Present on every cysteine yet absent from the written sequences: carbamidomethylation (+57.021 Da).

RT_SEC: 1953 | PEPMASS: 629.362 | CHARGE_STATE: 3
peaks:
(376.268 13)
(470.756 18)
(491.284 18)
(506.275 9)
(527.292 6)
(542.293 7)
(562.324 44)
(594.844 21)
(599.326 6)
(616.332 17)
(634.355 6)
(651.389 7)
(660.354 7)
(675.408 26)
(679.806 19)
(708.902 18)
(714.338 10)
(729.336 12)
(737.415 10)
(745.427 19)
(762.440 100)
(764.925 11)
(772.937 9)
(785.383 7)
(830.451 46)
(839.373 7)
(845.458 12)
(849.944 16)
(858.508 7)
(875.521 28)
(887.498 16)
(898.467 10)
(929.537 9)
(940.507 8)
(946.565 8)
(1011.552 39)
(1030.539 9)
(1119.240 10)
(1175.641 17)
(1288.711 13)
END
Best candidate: LLDQKLNDALSIADKTK
Match confidence: high, 99%
Modifications: none
Intensity explained: 62%
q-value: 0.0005
Neutral mass: 1885.064 Da
Order not fixed by the main ion series: N7-D8, D14-K17
Matched peaks: 470.76 [b8 2+] | 491.28 [y4] | 506.28 [b9 2+] | 562.32 [y5] | 675.41 [y6] | 708.90 [y13 2+] | 762.44 [y7] | 772.94 [y14 2+] | 830.45 [y15 2+] | 858.51 [y8-NH3] | 875.52 [y8] | 929.54 [y9-NH3] | 940.51 [b8] | 946.57 [y9] | 1011.55 [b9] | 1175.64 [y11] | 1288.71 [y12]

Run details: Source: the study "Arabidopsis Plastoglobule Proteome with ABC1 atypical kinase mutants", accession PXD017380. Sample organism: Arabidopsis thaliana. The sample: strain: Col-0; time: 2.5 weeks growth; medium: soil, 16 hour photoperiod. Proteolysis was carried out with trypsin. Spectra were acquired on Q Exactive.